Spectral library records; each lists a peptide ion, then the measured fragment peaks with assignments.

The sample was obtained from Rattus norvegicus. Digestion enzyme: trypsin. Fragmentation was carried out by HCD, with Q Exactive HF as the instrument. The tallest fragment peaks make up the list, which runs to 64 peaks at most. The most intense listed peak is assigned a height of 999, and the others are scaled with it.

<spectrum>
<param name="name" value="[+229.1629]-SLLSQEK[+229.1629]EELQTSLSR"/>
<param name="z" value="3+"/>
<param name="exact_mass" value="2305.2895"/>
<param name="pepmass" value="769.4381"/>
<mz>110.072 120.081 136.076 175.119 227.103 230.171 245.126 248.181 262.151 304.283 317.204 376.276 377.238 430.285 433.297 505.300 543.371 563.319 623.387 668.314 671.380 687.407 689.384 690.811 691.320 710.410 716.403 735.396 737.846 739.347 747.438 751.930 752.436 754.756 759.768 760.366 760.863 763.433 764.427 804.453 808.466 836.451 872.490 882.468 887.511 893.475 894.492 923.520 933.491 939.009 958.033 967.054 995.543 996.468 1039.068 1039.572 1057.589 1058.585 1066.089 1066.581 1074.590 1075.094 1161.538 1381.638</mz>
<intensity>210 271 234 580 103 726 130 144 110 123 170 337 200 131 95 262 219 90 78 102 93 163 165 77 436 212 78 87 127 268 92 281 289 107 78 317 533 476 271 173 263 166 167 201 109 297 105 130 166 156 130 97 138 107 130 267 76 101 113 258 360 999 84 97</intensity>
<assignment>"" "" "" "y1" "" "cleaved tag" "y2-NH3" "" "y2" "" "b1" "" "" "b2" "" "" "b3" "y5" "" "" "" "b8^2+" "" "" "" "y10^2+" "" "" "" "" "" "b9^2+" "b9^2+ 13C" "" "" "" "" "precursor-H2O^3+" "" "y7" "b10^2+" "" "b11^2+" "y13^2+" "b6" "" "" "" "y8" "y14^2+" "b13-NH3^2+" "" "y15^2+" "" "" "" "b15-H2O^2+" "" "" "b15^2+" "" "" "" ""</assignment>
</spectrum>
ID confidence: 99%

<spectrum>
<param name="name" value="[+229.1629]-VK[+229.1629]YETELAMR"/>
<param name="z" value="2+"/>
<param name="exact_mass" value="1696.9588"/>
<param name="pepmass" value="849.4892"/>
<mz>112.088 155.127 157.133 175.119 176.161 217.016 217.037 217.059 230.171 248.183 289.133 301.245 304.304 329.241 376.278 490.282 557.357 604.854 637.330 661.400 685.392 685.873 686.412 692.367 696.920 720.364 735.400 736.385 737.400 758.405 762.427 762.941 770.437 770.932 771.437 785.447 805.435 806.439 814.474 817.453 817.932 819.458 819.976 821.435 827.487 827.982 828.471 831.439 832.483 840.478 840.976 978.609 1012.480 1208.699 1209.719 1321.785 1369.751 1370.734 1392.818 1469.795 1523.855 1539.848 1540.839 1541.842</mz>
<intensity>100 105 110 999 92 127 384 313 967 212 122 118 175 279 211 511 99 200 230 216 154 108 207 152 215 547 127 472 118 94 229 94 93 118 275 147 95 97 147 127 253 111 204 266 117 153 193 98 287 112 931 295 144 245 128 130 199 120 230 125 224 276 858 950</intensity>
<assignment>"imm R-NH3" "" "" "y1" "" "" "" "" "cleaved tag" "" "y2-NH3" "a1" "" "b1" "" "y4" "" "b6^2+" "" "b7^2+" "" "" "" "" "b8^2+" "y6" "" "" "" "" "b9^2+" "" "" "" "" "" "" "" "" "" "" "" "" "" "" "" "" "" "" "precursor-H2O^2+" "precursor-NH3^2+" "b4" "y8" "b6" "" "b7" "y9" "" "b8" "" "b9" "" "" ""</assignment>
</spectrum>
ID confidence: 99%

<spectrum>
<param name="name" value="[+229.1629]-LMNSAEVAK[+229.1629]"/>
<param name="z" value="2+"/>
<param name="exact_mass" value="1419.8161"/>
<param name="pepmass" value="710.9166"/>
<mz>104.053 110.072 133.061 136.076 173.150 175.119 175.156 176.160 218.140 218.162 230.170 243.135 248.181 264.102 272.172 288.203 315.260 327.675 343.254 376.276 395.210 409.205 433.300 436.242 444.271 444.743 447.313 458.741 474.294 480.286 515.283 544.367 546.383 560.340 572.787 574.341 588.339 612.391 630.881 654.345 659.398 675.398 678.430 678.925 689.054 701.914 702.409 746.460 817.404 833.502 842.509 871.476 875.451 916.471 947.533 974.517 1029.558 1045.559 1047.522 1078.578 1158.600 1191.657 1262.707 1263.700</mz>
<intensity>85 128 230 124 55 140 58 69 78 94 999 77 258 150 177 161 167 188 415 576 125 467 55 65 101 203 327 377 213 53 120 372 208 126 94 339 177 86 142 186 60 127 99 200 190 144 296 122 195 114 56 150 226 234 205 185 62 130 62 272 91 132 195 490</intensity>
<assignment>"imm M" "" "" "" "" "" "" "" "" "" "cleaved tag" "" "" "" "" "" "a1" "" "b1" "y1" "" "" "" "" "" "" "y2" "" "b2" "" "" "" "y3" "a3" "" "" "b3" "" "" "" "" "" "" "" "" "precursor-H2O^2+" "precursor-NH3^2+" "y5" "" "y6" "" "" "b6" "" "y7" "b7" "" "b8" "" "y8" "" "" "" ""</assignment>
</spectrum>
ID confidence: 99%

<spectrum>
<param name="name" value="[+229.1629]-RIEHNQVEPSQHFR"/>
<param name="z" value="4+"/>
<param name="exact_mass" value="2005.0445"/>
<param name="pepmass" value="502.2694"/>
<mz>101.071 102.055 110.072 143.082 143.118 149.044 157.097 158.091 167.056 169.098 171.113 175.119 183.113 186.086 200.138 214.119 217.706 228.135 230.170 246.157 248.179 285.158 297.153 299.062 299.208 299.510 322.182 325.152 327.199 332.124 336.526 338.692 342.178 359.026 376.276 386.194 396.219 415.038 424.219 440.255 459.245 463.730 470.281 472.247 490.281 491.303 493.746 495.253 504.283 546.384 553.818 562.341 587.298 589.359 618.342 659.359 660.349 674.340 676.384 771.393 775.451 845.380 846.398 847.387</mz>
<intensity>46 41 195 54 130 39 324 44 86 62 62 242 130 40 43 110 92 833 130 67 47 51 39 234 304 44 37 61 118 37 57 44 65 46 508 40 80 121 160 65 68 44 81 177 42 683 56 42 212 51 48 572 41 40 94 98 43 78 999 124 98 41 42 39</intensity>
<assignment>"imm Q" "imm E" "imm H" "" "" "" "" "y1-NH3" "" "" "" "y1" "" "" "" "" "" "" "cleaved tag" "" "" "" "" "" "" "" "y2" "" "" "" "b6^3+" "" "" "" "" "y6^2+" "" "" "" "b5^2+" "y3" "" "" "" "" "" "" "" "b6^2+" "" "b7^2+" "" "y4" "" "b8^2+" "" "" "y5" "" "y6" "" "" "" ""</assignment>
</spectrum>
ID confidence: 99%